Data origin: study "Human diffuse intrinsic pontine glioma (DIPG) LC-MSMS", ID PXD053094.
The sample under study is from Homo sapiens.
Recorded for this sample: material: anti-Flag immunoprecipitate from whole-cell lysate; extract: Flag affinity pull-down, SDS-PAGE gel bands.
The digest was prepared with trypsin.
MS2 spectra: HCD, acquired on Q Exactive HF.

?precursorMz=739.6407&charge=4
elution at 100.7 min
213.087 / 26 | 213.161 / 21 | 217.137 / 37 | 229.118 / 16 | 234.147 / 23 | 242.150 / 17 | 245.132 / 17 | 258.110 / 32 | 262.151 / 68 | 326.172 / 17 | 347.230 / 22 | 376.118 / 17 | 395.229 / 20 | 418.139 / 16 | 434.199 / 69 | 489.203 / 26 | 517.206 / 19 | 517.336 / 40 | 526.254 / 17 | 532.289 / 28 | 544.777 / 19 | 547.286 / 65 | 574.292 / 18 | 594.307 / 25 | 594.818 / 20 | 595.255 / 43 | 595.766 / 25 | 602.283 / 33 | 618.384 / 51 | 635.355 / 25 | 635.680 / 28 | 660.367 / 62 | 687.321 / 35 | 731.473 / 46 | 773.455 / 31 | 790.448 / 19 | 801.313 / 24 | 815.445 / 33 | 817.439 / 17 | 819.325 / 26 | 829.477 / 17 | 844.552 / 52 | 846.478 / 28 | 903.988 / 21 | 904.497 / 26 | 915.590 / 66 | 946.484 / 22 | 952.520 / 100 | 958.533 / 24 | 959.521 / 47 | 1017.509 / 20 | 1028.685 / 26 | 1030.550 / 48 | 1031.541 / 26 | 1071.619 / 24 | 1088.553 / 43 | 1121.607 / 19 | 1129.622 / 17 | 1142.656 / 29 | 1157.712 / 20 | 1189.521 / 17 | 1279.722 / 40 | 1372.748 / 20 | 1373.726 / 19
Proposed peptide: IMEDLLSSYPDLAEVHALEALIHFTK [almost certain]
Mods: none | Formula: C135H211N31O41S | Theoretical neutral mass: 2954.5099 Da | Error: +8.0 ppm | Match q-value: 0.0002 | Protein: Superkiller complex protein 3 (SKIC3, Q6PGP7) | Protein positions: 408-433 | Taxon: Homo sapiens | Order not shown by the fragments: I1-M2, E3-D4, L6-Y9, L12-V15, A20-I22, F24-K26
Ions assigned:
mz,ion
217.137,a2
245.132,b2
326.172,internal PDL
376.118,internal MED
395.229,y3
489.203,b4
526.254,internal PDLAE
532.289,y4
574.292,a5
602.283,b5
635.355,y17(3+)
829.477,y7
846.478,y15(2+)
903.988,y16(2+)
904.497,y16(2+) isotope
952.520,y17(2+)
958.533,y8
1071.619,y9
1142.656,y10
1279.722,y11